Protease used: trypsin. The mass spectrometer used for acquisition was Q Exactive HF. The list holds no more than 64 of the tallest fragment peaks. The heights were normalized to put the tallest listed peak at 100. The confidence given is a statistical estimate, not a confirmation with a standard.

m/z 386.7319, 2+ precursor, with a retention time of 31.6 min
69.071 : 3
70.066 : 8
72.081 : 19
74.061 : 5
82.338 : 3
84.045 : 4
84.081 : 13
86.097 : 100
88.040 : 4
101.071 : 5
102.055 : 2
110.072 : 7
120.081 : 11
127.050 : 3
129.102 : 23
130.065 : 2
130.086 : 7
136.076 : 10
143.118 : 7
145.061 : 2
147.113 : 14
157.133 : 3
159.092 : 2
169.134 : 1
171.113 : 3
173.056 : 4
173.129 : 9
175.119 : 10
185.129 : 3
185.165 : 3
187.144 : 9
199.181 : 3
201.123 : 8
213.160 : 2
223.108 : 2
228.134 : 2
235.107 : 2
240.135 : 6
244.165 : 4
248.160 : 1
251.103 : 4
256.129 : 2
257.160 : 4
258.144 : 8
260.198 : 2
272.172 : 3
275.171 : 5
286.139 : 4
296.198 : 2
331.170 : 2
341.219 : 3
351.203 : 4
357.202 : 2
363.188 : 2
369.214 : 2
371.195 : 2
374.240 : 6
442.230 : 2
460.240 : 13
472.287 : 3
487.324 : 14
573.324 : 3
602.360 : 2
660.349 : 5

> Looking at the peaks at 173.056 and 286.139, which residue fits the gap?
Gap: 113.083 | Match: leucine or isoleucine (L/I) | Residue mass: 113.084

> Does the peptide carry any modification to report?
No reportable modification.

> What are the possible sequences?
DGILVQK [confident]

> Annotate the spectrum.
imm(V) 72.08
imm(Q-NH3) 84.05
imm(K-NH3) 84.08
imm(L/I) 86.10
a1 88.04
imm(Q) 101.07
y1-H2O 129.10
y1-NH3 130.09
internal GI-CO 143.12
a2 145.06
y1 147.11
internal GI 171.11
b2 173.06
internal LV-CO 185.17
internal LV 213.16
internal VQ 228.13
y4²⁺ 244.17
y2-H2O 257.16
a3 258.14
y2 275.17
b3 286.14
internal LVQ 341.22
y3 374.24
y4 487.32

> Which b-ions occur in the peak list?
b2 and b3.

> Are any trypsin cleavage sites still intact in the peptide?
Missed sites: 0.

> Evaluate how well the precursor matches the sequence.
Referenced to the computed m/z of 386.7318, the error is +0.2 ppm.